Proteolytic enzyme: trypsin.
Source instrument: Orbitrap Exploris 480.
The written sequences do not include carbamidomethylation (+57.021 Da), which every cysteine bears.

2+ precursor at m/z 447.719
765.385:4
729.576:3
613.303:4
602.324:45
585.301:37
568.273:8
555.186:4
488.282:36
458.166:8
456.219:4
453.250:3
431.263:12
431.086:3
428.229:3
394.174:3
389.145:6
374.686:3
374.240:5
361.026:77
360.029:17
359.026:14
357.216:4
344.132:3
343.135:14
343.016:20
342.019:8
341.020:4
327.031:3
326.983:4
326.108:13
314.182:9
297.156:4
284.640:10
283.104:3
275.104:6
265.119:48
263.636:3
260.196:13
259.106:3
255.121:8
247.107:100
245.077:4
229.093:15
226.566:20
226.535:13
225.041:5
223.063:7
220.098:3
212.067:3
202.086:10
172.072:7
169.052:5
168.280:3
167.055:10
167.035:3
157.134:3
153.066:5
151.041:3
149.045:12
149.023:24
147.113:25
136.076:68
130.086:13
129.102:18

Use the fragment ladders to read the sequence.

Precursor m/z 447.719, charge 2+, neutral mass 893.423 Da.

y ions in order from the C-terminus, measured from water plus a proton (19.018):
y1 147.113: +128.095 = K
y2 260.196: +113.083 = L/I
y3 374.240: +114.044 = N
y4 431.263: +57.023 = G
y5 488.282: +57.019 = G
y6 602.324: +114.042 = N
y7 765.385: +163.061 = Y
MH+ exceeds the last y ion by 129.05, corresponding to E

Calculated mass 893.424 Da; matched peptide EYNGGNIK. The ladders do not distinguish L from I.

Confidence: secure
Matched peaks: 147.113 y1 +K, 260.196 y2 +I, 374.240 y3 +N, 431.263 y4 +G, 488.282 y5 +G, 602.324 y6 +N, 765.385 y7 +Y, 129.102 y1-H2O, 130.086 y1-NH3, 357.216 y3-NH3, 585.301 y6-NH3, 374.686 y7-NH3 2+, 275.104 b2-H2O, 389.145 b3-H2O, 265.119 a2, 229.093 int NGG, 343.135 int NGGN, 136.076 imm Y